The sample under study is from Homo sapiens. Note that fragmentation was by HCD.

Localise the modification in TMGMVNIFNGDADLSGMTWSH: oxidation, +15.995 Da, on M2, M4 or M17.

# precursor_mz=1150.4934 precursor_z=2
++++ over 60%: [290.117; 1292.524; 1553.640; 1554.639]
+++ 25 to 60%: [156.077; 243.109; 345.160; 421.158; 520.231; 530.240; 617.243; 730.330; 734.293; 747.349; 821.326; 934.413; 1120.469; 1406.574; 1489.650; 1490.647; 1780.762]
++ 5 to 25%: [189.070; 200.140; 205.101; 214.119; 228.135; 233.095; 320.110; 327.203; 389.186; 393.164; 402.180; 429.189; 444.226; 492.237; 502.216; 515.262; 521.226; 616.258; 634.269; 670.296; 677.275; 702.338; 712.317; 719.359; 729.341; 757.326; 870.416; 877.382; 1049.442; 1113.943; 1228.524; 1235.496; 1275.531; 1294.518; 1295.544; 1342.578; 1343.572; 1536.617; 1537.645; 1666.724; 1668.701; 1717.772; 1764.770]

Judged by y(7) at 821.326, y(12) at 1292.524 and y(14) at 1553.640, the fit is to M17 and not to M4. The fragment evidence, b(3) at 290.117, y(12) at 1292.524 and y(14) at 1553.640, agrees with M17 but not with M2. It sits on M17: TMGMVNIFNGDADLSGM(ox)TWSH.

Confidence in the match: confident, 99%
Peaks accounted for: 156.077 (y(1)), 243.109 (y(2)), 429.189 (y(3)), 530.240 (y(4)), 677.275 (y(5)), 734.293 (y(6)), 821.326 (y(7)), 934.413 (y(8)), 1049.442 (y(9)), 1120.469 (y(10)), 1235.496 (y(11)), 1292.524 (y(12)), 1406.574 (y(13)), 1553.640 (y(14)), 1666.724 (y(15)), 1780.762 (y(16)), 233.095 (b(2)), 290.117 (b(3)), 421.158 (b(4)), 520.231 (b(5)), 634.269 (b(6)), 747.349 (b(7)), 670.296 (y(6)-CH4SO), 757.326 (y(7)-CH4SO), 870.416 (y(8)-CH4SO), 1228.524 (y(12)-CH4SO), 1536.617 (y(14)-NH3), 502.216 (b(5)-H2O), 616.258 (b(6)-H2O), 617.243 (b(6)-NH3), 729.341 (b(7)-H2O), 730.330 (b(7)-NH3), 205.101 (a(2)), 393.164 (a(4)), 719.359 (a(7)), 189.070 (int(MG)), 200.140 (int(NI-CO)), 214.119 (int(VN)), 228.135 (int(NI)), 320.110 (int(MGM)), 327.203 (int(VNI)), 345.160 (int(MVN)), 402.180 (int(GMVN)), 1554.639 (y(14) iso1)